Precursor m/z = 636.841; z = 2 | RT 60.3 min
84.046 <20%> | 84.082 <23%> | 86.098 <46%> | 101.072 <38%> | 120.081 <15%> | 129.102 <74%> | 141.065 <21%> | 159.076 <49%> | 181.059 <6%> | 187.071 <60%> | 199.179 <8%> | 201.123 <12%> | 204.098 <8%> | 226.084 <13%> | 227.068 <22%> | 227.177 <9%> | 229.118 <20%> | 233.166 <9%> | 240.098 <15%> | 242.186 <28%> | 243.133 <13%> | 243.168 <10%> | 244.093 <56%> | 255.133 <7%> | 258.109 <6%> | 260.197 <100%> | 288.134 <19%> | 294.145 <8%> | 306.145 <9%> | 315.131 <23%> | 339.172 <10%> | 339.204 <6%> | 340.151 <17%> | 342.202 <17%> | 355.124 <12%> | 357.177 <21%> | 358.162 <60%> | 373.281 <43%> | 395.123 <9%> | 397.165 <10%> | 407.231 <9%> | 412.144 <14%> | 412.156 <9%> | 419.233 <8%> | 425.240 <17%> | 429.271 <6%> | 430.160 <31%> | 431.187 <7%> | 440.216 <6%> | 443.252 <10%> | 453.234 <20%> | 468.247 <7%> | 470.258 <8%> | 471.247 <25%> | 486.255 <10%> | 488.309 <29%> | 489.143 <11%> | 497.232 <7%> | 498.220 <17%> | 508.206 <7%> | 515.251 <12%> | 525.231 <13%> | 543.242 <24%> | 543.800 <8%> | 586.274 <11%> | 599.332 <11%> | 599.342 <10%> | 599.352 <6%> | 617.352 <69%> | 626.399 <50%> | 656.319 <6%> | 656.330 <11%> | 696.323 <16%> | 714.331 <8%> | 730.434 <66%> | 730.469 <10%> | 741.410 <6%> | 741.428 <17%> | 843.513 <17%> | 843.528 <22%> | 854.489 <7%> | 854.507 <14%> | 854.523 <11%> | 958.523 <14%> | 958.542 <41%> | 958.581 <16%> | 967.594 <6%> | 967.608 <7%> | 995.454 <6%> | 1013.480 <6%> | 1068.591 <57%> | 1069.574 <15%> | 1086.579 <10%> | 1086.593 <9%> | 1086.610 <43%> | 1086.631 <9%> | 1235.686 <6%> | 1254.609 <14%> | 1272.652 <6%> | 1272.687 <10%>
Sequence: GEQDLIEDLKL
Confidence: 99%
Calculated mass: 1271.6609 Da
Share of listed intensity explained: 62%
Cleavages seen: 8 of 10
Protein: Neuroepithelial cell-transforming gene 1 protein (NET1, Q7Z628)
Residues whose order the peaks leave open: G1-E2, K10-L11
Annotated peaks: 260.197 [y2], 617.352 [y5], 730.434 [y6], 187.071 [b2], 358.162 [internal IED], 1068.591 [y9-H2O], 244.093 [internal QD], 159.076 [a2], 86.098 [imm. L/I], 373.281 [y3], 1086.610 [y9], 958.542 [y8], 101.072 [imm. Q], 430.160 [b4], 488.309 [y4], 242.186 [y2-H2O], 471.247 [internal DLIE], 543.242 [b5], 315.131 [b3], 84.082 [imm. K-NH3], 357.177 [internal QDL], 84.046 [imm. E-H2O], 229.118 [internal DL], 843.513 [y7], 342.202 [internal DLI], 340.151 [internal IED-H2O], 1069.574 [y9-NH3], 240.098 [internal EQ-H2O], 412.144 [b4-H2O], 243.133 [internal IE], 525.231 [b5-H2O], 201.123 [internal DL-CO], 656.330 [b6], 243.168 [y2-NH3], 486.255 [internal EDLK], 599.342 [y5-H2O], 227.177 [internal LI], 543.800 [y9²⁺], 470.258 [internal QDLI], 199.179 [internal LI-CO], 1013.480 [b9], 258.109 [internal EQ]

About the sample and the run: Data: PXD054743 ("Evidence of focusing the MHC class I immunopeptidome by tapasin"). The sample was sourced from Homo sapiens. Experimental condition: strain: LCL 721.220; material: B-lymphoblast cell line; genotype: HLA-B*44:05 with tapasin; extract: MHC class I immunoaffinity purified peptides, acid eluted; fraction: 4. The peptides under study were measured in the absence of a protease digestion step. Analysis was carried out on TripleTOF 5600.